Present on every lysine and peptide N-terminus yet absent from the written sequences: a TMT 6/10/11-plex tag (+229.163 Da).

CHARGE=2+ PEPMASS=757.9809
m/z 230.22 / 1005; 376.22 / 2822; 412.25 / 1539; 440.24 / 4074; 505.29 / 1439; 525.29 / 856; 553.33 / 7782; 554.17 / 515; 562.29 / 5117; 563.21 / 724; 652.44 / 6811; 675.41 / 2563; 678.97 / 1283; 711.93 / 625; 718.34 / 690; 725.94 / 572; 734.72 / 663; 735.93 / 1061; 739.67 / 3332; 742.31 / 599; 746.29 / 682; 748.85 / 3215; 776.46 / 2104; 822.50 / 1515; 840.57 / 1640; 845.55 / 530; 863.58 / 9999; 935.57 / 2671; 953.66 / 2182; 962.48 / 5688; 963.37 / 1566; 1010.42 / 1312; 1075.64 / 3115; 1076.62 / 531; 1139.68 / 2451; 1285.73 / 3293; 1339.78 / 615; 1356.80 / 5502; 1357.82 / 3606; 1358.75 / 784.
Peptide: PLLVSTLGEK, almost certain
PTMs: only the fixed ones
Calculated monoisotopic mass: 1513.9485 Da
Mass error: -0.8 ppm
Backbone bonds with an ion: 8 of 9
Protein match: Methyl-CpG-binding protein 2 (MECP2, P51608)
Precursor neutral mass: 1513.947 Da
Residues the ladder does not order: P1-L2
Ion assignments:
376.22 y1
505.29 y2
562.29 y3
675.41 y4
776.46 y5
863.58 y6
962.48 y7
1075.64 y8
440.24 b2
553.33 b3
652.44 b4
739.67 b5
840.57 b6
953.66 b7
1139.68 b9
845.55 y6-H2O
822.50 b6-H2O
935.57 b7-H2O
412.25 a2
525.29 a3
748.85 precursor-H2O++
554.17 b3 13C
563.21 y3 13C
963.37 y7 13C
1076.62 y8 13C

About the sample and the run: The sample was obtained from Homo sapiens. The study introduces iDAPT, a combined transposase/peroxidase method that tags DNA and proteins at accessible chromatin, and uses iDAPT-MS to identify proteins bound to open chromatin. It was applied to human leukemia cell lines, including granulocytic differentiation of acute promyelocytic leukemia cells. Conditions are multiplexed by TMT labelling within each run. enzyme=trypsin. Spectra were recorded on LTQ Orbitrap using CID fragmentation. Expect fragment mass errors of up to 0.5 m/z.